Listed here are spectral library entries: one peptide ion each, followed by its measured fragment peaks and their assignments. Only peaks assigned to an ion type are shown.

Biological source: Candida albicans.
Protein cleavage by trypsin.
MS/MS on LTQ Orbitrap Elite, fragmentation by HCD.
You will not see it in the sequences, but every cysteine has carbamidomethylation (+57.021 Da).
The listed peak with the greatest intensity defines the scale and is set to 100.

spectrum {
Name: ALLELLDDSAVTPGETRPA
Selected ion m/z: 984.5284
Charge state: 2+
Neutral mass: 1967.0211
    Peak m/z    Abundance        label
======================================
    1541.792           15        y(15)
    1428.710           26        y(14)
    1315.625           50        y(13)
    1200.595           29        y(12)
    1085.568           27        y(11)
     998.536           19        y(10)
     927.500           29         y(9)
     828.427           65         y(8)
     727.379          100         y(7)
     653.427            8         b(6)
     540.343           29         b(5)
     512.345           12         a(5)
     444.261           24         y(4)
     427.258           43         b(4)
     409.246            8     b(4)-H2O
     399.261            8         a(4)
     356.221           19 internal LLE
     298.214           30         b(3)
     243.136           30  internal LE
     227.176           10  internal LL
     215.140           10 internal LE-CO
     185.130           38         b(2)
     171.114            7  internal AV
     157.135           13         a(2)
}
Estimated confidence: 99%